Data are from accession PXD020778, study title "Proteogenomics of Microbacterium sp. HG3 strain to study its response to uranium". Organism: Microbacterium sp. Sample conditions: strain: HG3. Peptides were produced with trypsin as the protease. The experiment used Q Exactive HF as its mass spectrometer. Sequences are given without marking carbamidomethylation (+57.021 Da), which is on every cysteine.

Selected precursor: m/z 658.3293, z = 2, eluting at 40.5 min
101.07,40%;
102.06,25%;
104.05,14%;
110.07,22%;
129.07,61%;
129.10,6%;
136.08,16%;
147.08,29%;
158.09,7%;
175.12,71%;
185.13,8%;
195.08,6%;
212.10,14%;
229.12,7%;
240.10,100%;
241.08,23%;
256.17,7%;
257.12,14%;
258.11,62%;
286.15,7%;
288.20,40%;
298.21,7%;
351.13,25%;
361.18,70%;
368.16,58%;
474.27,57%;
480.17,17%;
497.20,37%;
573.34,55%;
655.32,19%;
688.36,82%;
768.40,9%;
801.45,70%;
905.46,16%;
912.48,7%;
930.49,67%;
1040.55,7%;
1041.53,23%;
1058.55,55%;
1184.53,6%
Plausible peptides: {"EQQELDVIGER": "99%"}
Mods: none; Formula: C54H90N16O22; Monoisotopic mass: 1314.6416 Da; Precursor error: +1.9 ppm; Matched intensity: 74%; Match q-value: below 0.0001; Precursor neutral mass: 1314.644 Da
Assigned peaks: 101.07 (imm(Q)); 102.06 (a1); 158.09 (y1-NH3); 175.12 (y1); 229.12 (LD internal); 240.10 (b2-H2O); 241.08 (b2-NH3); 257.12 (QQ internal); 258.11 (b2); 286.15 (y2-H2O); 361.18 (y3); 368.16 (b3-H2O); 474.27 (y4); 497.20 (b4-H2O); 573.34 (y5); 688.36 (y6); 801.45 (y7); 912.48 (y8-H2O); 930.49 (y8); 1041.53 (y9-NH3); 1058.55 (y9)